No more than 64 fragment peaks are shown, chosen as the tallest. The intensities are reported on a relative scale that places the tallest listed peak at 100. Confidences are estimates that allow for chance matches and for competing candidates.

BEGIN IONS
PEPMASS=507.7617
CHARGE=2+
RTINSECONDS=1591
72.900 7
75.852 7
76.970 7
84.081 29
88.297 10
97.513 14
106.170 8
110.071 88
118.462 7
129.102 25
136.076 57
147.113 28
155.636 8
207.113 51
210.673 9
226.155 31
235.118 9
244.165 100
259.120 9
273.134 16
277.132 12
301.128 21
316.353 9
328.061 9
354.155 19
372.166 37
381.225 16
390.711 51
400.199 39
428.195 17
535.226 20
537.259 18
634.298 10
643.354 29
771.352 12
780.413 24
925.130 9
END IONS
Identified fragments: y1 +K = 147.113, y2 +P = 244.165, y3 +H = 381.225, y5 +YV = 643.354, y6 +H = 780.413, y6 2+ = 390.711, b3 +AYH = 372.166, b4 +Y = 535.226, b5 +V = 634.298, b6 +H = 771.352, y1-H2O = 129.102, y2-H2O = 226.155, b3-H2O = 354.155, a2 = 207.113, int HP = 235.118, int YH-CO = 273.134, int YH = 301.128, int HYV = 400.199, int HYVH = 537.259, imm K-NH3 = 84.081, imm H = 110.071, imm Y = 136.076
Sequences that fit:
1. AYHYVHPK (very high, 99%)
Mods: none; Formula: C49H67N13O11; Precursor mass error: +0.5 ppm; Backbone bonds with an ion: 6 of 7

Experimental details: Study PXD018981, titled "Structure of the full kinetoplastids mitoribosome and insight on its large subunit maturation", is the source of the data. The study's record names Leishmania tarentolae and Trypanosoma cruzi cruzi. Proteins were proteolysed with trypsin. Measurements were performed with Q Exactive as the instrument.